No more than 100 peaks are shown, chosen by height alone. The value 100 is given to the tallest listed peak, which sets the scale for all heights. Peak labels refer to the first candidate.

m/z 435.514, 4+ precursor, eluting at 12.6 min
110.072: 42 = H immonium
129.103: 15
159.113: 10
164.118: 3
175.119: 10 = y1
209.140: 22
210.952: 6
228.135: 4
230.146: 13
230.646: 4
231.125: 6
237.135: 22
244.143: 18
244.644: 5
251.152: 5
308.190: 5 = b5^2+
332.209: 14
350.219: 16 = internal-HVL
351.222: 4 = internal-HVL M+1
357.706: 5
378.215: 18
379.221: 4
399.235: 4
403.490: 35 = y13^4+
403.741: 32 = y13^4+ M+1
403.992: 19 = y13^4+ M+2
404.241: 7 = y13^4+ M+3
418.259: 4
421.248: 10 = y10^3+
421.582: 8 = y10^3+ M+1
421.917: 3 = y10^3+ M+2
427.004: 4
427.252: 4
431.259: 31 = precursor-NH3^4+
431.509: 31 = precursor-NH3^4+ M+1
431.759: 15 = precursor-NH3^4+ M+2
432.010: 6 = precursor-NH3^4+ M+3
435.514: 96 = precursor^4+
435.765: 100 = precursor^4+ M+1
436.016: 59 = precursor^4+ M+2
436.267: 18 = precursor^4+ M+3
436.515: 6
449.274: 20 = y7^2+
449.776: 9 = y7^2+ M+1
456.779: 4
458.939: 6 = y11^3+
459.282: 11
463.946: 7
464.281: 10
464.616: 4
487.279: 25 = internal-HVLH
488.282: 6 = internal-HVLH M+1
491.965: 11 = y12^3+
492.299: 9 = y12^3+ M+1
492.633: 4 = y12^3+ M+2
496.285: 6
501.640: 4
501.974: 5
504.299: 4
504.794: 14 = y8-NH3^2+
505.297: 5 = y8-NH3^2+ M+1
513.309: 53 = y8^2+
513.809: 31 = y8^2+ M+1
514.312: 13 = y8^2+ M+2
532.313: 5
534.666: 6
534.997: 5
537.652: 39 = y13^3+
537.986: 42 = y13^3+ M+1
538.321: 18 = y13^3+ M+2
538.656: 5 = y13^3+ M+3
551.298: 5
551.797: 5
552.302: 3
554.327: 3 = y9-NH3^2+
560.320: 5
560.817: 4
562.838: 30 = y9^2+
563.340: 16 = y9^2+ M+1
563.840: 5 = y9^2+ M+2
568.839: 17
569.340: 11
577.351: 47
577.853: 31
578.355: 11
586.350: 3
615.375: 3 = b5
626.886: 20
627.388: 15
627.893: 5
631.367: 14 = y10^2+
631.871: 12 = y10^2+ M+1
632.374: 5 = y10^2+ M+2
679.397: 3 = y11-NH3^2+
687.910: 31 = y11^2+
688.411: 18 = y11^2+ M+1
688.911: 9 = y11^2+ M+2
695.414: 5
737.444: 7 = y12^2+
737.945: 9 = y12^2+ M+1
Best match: KHVLHVQLNRPNKR - 99%
Modified residues: none; Molecular formula: C76H131N29O18; Monoisotopic mass: 1738.0227 Da; Explained intensity: 69%; Bond coverage: 8 of 13; Protein: Delta(3,5)-Delta(2,4)-dienoyl-CoA isomerase, mitochondrial (ECH1, Q13011); Protein's organism: Homo sapiens; Neutral mass: 1738.027 Da

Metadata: The sample comes from Homo sapiens. Note that fragmentation was by HCD.